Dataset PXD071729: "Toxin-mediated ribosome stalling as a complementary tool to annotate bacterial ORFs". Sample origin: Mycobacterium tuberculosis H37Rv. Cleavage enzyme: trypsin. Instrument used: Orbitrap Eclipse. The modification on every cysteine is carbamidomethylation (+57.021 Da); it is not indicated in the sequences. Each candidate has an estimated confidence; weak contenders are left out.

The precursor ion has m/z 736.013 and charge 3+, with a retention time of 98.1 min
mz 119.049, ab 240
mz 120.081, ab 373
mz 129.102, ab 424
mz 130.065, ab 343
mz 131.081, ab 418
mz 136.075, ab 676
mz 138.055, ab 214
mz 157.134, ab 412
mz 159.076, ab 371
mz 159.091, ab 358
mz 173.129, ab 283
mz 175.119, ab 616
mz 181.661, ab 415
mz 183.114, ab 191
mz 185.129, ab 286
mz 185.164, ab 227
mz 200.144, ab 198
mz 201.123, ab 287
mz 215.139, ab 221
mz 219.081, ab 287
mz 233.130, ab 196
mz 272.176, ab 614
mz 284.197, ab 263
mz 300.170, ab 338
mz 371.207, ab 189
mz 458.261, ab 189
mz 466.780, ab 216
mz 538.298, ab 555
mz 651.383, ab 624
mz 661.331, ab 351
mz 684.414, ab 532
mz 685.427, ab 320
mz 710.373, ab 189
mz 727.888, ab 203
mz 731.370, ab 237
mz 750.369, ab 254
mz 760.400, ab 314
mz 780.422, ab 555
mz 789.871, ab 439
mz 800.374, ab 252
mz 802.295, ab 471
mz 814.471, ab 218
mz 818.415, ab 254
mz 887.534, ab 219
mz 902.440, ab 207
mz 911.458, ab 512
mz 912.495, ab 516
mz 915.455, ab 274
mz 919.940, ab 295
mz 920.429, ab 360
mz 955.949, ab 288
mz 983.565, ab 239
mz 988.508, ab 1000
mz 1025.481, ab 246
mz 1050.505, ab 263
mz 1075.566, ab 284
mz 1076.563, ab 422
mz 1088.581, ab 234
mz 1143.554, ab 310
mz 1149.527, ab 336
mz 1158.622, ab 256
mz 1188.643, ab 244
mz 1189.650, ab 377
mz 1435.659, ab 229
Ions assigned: 175.119 (y1), 538.298 (y4), 651.383 (y5), 780.422 (y6), 911.458 (y7), 902.440 (y14++), 159.076 (b2), 131.081 (a2), 136.075 (immonium Y)
Likeliest peptide: SAEDLEKYETEMELSLYR
Certainty: 0.90
Not ruled out: none close
Modifications: none; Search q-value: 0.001; Precursor neutral mass: 2205.017 Da; Residues whose order the peaks leave open: S1-A2, E3-D4, L5-E11, S15-Y17